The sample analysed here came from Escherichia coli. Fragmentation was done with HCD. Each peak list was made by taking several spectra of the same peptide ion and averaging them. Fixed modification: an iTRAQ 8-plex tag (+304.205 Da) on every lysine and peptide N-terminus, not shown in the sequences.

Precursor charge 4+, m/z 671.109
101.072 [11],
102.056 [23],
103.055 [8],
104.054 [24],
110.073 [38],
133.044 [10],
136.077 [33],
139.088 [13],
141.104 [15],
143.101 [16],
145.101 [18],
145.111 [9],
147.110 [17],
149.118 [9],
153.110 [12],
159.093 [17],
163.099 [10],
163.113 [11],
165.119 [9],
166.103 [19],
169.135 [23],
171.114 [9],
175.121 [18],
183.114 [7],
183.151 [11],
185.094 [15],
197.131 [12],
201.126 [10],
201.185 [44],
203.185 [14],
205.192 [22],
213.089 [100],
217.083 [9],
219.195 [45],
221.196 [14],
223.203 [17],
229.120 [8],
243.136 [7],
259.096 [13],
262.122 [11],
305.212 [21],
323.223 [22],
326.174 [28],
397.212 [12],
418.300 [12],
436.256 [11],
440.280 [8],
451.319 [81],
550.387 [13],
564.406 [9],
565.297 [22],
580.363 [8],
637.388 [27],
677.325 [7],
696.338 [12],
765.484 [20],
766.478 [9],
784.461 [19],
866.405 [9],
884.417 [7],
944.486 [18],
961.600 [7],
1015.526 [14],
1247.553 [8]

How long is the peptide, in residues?
The peptide has 18 residues.

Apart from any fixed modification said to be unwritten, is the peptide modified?
No reportable modification.

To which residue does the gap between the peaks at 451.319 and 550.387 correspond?
The separation is 99.068, consistent with valine (V) at residue mass 99.068.

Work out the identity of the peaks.
y1 = 451.32 | imm(M) = 104.05 | imm(E) = 102.06 | b2 = 565.30 | tag ion = 305.21 | y4 = 765.48 | y2 = 550.39 | b3 = 696.34 | imm(Q) = 101.07 | b1 = 436.26 | y4 iso1 = 766.48 | b5-H2O = 866.41 | b8 = 1247.55 | y6 = 961.60 | b5 = 884.42

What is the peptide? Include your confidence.
MEMTSFSELVFNPVSQVK (99%)

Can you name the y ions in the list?
y1, y2, y4 and y6.